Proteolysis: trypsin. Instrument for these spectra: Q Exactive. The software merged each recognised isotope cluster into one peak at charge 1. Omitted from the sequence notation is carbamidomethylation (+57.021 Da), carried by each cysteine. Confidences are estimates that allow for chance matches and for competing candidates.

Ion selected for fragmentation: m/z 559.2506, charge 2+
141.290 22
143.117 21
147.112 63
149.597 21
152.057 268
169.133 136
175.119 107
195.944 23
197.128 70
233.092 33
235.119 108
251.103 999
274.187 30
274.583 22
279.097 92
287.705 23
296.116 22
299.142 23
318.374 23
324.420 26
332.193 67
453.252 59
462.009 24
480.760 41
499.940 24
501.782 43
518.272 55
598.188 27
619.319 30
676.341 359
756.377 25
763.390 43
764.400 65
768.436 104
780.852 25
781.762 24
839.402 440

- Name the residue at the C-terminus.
  Lysine, K.

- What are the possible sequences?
  DYYGTWGQK
Match probability: 99%

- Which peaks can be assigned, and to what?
  y1 (147.112) | a2 (251.103) | b2 (279.097) | y3 (332.193) | y4 (518.272) | y5 (619.319) | y6 (676.341) | y7 (839.402)